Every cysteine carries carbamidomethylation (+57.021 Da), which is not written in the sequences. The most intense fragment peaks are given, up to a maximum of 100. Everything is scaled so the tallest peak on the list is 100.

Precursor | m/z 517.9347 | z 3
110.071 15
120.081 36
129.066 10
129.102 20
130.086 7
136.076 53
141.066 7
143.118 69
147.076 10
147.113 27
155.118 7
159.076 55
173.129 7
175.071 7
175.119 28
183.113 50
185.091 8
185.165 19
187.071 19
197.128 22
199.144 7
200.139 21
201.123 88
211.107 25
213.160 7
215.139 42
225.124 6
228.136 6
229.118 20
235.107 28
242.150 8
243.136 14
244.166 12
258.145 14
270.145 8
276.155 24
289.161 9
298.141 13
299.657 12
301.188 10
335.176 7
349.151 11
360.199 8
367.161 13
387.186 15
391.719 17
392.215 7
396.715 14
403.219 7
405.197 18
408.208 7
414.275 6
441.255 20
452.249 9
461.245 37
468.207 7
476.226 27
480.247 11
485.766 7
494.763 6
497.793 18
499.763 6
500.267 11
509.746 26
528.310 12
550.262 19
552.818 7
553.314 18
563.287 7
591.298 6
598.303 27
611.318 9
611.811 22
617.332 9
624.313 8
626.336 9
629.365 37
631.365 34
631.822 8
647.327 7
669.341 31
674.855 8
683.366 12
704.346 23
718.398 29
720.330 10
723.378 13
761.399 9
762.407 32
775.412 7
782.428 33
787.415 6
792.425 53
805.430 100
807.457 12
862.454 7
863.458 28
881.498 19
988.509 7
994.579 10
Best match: DANEQLVLAHATNR, probability 0.99
Molecular formula: C64H106N22O23
Theoretical neutral mass: 1550.7801 Da
Mass error: +1.4 ppm
Cleavages seen: 10 of 13
Observed mass: 1550.782 Da
Order not shown by the fragments: D1-A2, E4-Q5, A11-T12
Labelled peaks:
a2 159.08
y4 461.25
y7 782.43
y6 669.34
y1 175.12
y5 598.30
y8^2 441.26
b2 187.07
y8 881.50
y10-NH3^2 553.31
y9^2 497.79
y7^2 391.72
H immonium 110.07
y5^2 299.66
y12^2 683.37
y9 994.58
y11-H2O^2 617.33
y2 289.16
y11^2 626.34
y12-NH3^2 674.86
y10-H2O^2 552.82
y6^2 335.18

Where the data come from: The sample originates from Scophthalmus maximus. Sample details: material: liver lipid droplets; time: 48 hours post-injection; treatment: PBS injection (control). Cleavage enzyme: trypsin. Instrument and fragmentation method: Q Exactive HF, HCD.